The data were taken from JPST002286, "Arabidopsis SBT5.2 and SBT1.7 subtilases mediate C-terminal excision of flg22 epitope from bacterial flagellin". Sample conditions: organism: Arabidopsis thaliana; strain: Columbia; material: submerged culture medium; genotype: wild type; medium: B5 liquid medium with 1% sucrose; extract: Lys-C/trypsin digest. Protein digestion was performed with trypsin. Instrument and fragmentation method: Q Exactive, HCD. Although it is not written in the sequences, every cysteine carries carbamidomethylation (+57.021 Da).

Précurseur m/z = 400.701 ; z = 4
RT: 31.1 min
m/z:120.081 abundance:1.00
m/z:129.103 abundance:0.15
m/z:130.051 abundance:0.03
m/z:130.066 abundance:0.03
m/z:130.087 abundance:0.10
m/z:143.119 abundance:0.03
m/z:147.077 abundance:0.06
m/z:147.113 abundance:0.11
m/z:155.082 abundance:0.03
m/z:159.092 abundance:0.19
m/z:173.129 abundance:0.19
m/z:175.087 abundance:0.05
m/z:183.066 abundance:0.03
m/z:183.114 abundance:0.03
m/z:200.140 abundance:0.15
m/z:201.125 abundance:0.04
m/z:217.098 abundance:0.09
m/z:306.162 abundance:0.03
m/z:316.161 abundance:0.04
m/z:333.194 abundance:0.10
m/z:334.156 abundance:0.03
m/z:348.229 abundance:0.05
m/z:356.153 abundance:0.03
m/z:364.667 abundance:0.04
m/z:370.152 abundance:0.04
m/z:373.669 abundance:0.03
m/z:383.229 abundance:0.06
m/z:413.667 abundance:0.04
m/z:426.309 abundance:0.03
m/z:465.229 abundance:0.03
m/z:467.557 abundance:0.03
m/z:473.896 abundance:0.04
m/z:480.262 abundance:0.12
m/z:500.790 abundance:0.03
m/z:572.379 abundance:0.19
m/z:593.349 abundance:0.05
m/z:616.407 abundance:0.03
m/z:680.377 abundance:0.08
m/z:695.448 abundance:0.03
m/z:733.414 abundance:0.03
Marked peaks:
147.113  y_1 +K
333.194  y_2 +W
480.262  y_3 +F
593.349  y_4 +I
680.377  y_5 +S
129.103  y_1-H2O
130.087  y_1-NH3
173.129  int. SI-CO
183.114  int. SI-H2O
201.125  int. SI
306.162  int. FW-CO
334.156  int. FW
120.081  immonium F
159.092  immonium W
Peptide: FNGGGHVNHSIFWK (90%)
PTMs: none
Theoretical neutral mass: 1598.7742 Da
Measured neutral mass: 1598.775 Da
Stretches of unproven order: F1-H9